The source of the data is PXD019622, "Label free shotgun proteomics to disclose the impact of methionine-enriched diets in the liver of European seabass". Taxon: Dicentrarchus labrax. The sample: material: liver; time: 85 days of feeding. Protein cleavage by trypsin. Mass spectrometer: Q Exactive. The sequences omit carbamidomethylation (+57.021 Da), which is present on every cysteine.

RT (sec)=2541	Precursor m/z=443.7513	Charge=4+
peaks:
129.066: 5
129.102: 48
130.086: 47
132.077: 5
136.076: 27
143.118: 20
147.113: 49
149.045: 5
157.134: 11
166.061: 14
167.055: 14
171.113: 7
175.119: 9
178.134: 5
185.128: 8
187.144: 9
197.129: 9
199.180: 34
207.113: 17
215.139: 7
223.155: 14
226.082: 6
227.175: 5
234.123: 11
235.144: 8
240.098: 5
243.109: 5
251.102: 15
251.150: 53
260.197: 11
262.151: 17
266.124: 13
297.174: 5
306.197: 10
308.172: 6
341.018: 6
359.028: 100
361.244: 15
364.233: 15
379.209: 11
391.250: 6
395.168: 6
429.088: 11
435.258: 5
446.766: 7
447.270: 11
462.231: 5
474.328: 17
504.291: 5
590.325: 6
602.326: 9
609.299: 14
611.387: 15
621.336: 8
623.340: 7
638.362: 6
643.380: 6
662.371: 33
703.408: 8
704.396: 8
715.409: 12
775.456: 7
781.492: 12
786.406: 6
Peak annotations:
y1	147.113
y2	260.197
y3	361.244
y4	474.328
y5	611.387
y5^2	306.197
y7	781.492
y7^2	391.250
b2	227.175
b3	364.233
b5	621.336
y1-H2O	129.102
y1-NH3	130.086
y8-NH3^2	446.766
a2	199.180
GLH internal	308.172
LHQ internal	379.209
HQE internal	395.168
Assignment: LLHQEQNQGLHLTIK (confidence 0.99)
Modified residues: none | Calculated mass: 1770.9741 Da | Share of listed intensity explained: 35% | Order not fixed by the main ion series: Q4-E5, Q6-Q8, G9-L10